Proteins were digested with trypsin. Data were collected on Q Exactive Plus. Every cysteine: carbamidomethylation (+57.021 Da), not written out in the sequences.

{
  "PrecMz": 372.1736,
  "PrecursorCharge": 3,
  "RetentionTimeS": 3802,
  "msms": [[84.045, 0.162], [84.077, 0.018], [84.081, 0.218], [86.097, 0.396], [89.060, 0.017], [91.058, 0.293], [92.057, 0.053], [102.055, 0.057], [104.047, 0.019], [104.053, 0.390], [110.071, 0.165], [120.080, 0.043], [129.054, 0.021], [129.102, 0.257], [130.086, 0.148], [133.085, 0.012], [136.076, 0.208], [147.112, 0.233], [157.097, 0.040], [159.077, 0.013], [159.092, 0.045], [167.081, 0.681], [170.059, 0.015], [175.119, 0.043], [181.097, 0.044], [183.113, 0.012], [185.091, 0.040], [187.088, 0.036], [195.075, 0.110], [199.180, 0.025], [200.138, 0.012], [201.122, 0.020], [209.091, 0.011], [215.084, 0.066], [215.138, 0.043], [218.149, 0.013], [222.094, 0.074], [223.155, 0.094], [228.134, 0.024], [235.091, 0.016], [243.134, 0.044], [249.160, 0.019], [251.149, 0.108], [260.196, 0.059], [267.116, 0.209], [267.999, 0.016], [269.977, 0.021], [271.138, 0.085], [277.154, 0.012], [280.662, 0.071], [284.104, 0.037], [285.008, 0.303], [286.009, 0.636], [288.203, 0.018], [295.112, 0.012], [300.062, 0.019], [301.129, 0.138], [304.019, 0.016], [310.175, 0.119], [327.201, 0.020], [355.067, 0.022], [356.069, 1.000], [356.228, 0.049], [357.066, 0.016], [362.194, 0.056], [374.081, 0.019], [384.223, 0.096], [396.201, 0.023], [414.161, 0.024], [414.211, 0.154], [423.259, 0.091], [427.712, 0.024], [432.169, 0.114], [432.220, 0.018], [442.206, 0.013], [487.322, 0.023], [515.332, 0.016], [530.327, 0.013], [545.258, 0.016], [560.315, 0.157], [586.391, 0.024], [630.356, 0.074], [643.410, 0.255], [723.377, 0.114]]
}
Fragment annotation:
y1	147.112
y2	310.175
y3	423.259
y4	560.315
y4²⁺	280.662
y5	723.377
y5²⁺	362.194
y6²⁺	427.712
y1-H2O	129.102
y1-NH3	130.086
a1	102.055
int. YHI	414.211
int. MYH	432.169
E-H2O immonium	84.045
K-NH3 immonium	84.081
L/I immonium	86.097
M immonium	104.053
H immonium	110.071
Y immonium	136.076
Sequence: EMMYHIYK - confident, 99%
Modified residues: none | Chemical formula: C51H75N11O13S2 | Monoisotopic mass: 1113.4987 Da | Mass error: +0.2 ppm